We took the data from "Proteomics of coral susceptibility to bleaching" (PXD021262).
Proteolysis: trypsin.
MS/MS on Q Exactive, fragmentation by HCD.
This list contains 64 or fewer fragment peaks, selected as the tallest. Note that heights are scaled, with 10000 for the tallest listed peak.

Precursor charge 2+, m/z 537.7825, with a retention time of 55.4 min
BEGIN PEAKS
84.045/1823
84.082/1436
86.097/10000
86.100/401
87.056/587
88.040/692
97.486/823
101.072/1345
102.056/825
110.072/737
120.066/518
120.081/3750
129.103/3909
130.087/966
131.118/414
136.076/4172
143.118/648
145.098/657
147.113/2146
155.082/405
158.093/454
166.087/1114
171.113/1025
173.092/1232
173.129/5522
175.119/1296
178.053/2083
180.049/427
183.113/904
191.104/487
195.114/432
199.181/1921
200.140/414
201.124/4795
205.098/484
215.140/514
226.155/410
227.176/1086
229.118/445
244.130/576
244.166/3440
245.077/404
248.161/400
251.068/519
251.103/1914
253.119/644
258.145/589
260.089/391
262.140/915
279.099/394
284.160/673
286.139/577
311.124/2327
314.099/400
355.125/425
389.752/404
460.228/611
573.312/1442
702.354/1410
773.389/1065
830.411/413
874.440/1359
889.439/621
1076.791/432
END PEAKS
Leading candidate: SLTAEINNGR [70%]; else SLTAELNNGR [30%]
Leucine and isoleucine cannot be told apart here.
Neutral mass: 1073.550 Da
Ions assigned, taking the likeliest candidate:
L/I immonium 86.097
a2 173.129
b2 201.124
E-18 immonium 84.045
y5 573.312
y6 702.354
y8 874.440
y1 175.119
y7 773.389
b2-18 183.113
E immonium 102.056
b3-18 284.160
y4 460.228
N immonium 87.056
y1-17 158.093